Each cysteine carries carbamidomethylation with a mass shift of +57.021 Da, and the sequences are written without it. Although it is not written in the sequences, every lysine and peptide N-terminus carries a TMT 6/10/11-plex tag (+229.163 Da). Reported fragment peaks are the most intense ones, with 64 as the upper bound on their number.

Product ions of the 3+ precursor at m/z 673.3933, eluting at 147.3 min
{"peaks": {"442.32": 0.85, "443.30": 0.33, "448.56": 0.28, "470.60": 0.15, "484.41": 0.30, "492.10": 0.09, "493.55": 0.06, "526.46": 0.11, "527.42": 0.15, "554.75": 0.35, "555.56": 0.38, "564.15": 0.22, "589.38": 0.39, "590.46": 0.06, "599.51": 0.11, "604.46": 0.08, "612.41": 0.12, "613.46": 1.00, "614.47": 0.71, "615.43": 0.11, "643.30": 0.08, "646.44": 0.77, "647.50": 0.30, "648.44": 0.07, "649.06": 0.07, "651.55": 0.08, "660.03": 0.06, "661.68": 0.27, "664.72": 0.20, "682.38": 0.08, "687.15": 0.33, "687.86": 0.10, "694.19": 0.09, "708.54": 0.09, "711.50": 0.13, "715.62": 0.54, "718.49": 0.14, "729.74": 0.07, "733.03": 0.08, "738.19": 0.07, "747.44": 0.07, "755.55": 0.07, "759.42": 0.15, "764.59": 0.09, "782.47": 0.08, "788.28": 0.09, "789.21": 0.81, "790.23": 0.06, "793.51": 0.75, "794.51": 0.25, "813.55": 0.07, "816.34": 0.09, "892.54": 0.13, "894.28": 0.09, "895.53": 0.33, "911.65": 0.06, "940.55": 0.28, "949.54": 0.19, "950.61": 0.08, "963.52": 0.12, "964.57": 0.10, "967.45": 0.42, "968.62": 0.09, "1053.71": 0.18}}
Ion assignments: 442.32 y4; 443.30 y4 13C; 526.46 b9-H2O 2+; 564.15 b10 2+; 589.38 y5; 590.46 y5 13C; 604.46 b11-H2O 2+; 613.46 b11 2+; 646.44 y6; 647.50 y6 13C; 687.15 b12 2+; 711.50 b5; 715.62 b13 2+; 759.42 y15 2+; 764.59 b6-H2O; 782.47 b6; 789.21 b14 2+; 793.51 y7; 794.51 y7 13C; 892.54 y8; 894.28 b16 2+; 895.53 b7; 949.54 y9; 950.61 y9 13C
Proposed peptide: SIAIPAISSGVFGFPLGR
Certainty: 0.99
Mods: only the fixed ones | Precursor mass error: +0.9 ppm | Intensity explained: 57% | Cleavages seen: 11 of 17 | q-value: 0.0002 | Source protein: Protein mono-ADP-ribosyltransferase PARP14 (PARP14, Q460N5) | Observed mass: 2017.158 Da | Order not fixed by the main ion series: S1-A3, I4-P5, P15-L16, G17-R18

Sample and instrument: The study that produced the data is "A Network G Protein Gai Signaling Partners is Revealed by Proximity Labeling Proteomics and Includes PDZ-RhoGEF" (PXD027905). The sample material stems from Homo sapiens. Digestion of the proteins employed trypsin. Spectra from Orbitrap Fusion, fragmentation method CID. Fragment m/z values are accurate only to about 0.5.